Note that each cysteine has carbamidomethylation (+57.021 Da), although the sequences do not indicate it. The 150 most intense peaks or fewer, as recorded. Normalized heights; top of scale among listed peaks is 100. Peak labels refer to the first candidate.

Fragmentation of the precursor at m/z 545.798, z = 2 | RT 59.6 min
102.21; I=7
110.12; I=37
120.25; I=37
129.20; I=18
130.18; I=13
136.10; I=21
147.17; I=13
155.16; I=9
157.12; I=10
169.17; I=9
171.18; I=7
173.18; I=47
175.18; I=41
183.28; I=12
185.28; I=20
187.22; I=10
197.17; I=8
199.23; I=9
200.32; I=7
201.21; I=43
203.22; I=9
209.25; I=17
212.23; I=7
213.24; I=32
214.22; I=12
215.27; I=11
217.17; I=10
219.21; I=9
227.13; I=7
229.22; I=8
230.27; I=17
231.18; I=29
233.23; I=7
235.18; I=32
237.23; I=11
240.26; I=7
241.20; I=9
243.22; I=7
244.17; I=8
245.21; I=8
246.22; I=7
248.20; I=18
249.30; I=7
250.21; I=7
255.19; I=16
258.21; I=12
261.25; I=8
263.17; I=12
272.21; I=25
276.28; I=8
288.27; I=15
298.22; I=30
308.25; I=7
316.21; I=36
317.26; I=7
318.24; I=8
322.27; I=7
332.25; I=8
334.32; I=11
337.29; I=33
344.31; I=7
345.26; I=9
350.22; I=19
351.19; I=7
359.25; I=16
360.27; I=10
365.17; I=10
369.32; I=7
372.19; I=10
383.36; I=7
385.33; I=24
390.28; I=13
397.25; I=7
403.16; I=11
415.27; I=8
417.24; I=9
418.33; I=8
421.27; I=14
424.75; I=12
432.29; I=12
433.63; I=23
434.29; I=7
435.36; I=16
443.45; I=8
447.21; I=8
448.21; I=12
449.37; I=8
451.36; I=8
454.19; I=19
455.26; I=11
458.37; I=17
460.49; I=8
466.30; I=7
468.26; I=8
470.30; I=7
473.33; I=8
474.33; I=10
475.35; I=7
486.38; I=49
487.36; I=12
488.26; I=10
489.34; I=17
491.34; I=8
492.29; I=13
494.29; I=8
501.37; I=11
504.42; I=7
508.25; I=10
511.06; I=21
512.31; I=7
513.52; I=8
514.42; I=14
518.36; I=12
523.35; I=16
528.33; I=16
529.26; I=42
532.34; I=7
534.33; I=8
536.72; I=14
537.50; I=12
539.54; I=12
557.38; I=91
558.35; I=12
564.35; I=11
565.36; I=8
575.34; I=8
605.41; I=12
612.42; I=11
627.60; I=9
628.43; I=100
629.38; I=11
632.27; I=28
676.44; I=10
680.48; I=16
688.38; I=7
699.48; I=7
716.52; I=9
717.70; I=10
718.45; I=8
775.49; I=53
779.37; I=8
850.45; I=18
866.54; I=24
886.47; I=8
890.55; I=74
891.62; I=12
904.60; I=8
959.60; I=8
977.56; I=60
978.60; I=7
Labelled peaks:
ion	m/z
y6	628.43
y5	557.38
y8	890.55
y9	977.56
y7	775.49
y4	486.38
a2	173.18
b2	201.21
y1	175.18
immonium F	120.25
b3	316.21
b3-H2O	298.22
y2	272.21
y3	385.33
y2-NH3	255.19
a3	288.27
y4 iso1	487.36
y8 iso1	891.62
b6	605.41
y5 iso1	558.35
y6 iso1	629.38
y1-H2O	157.12
y4-H2O	468.26
b5	534.33
y9-H2O	959.60
y9 iso1	978.60
b7-H2O	688.38
First choice: LSDFAATLPR
Assignment confidence: 99%
PTMs: none | Elemental formula: C49H79N13O15 | Calculated monoisotopic mass: 1089.5819 Da | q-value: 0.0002 | Measured neutral mass: 1089.581 Da | Stretches of unproven order: none

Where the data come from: Sample conditions: organism: Salmonella enterica serovar Typhimurium; material: cells; medium: M9CA medium with glucose. Digestion was done with trypsin. The measurements were made on Orbitrap Fusion Lumos. Fragment tolerance: 0.5 m/z.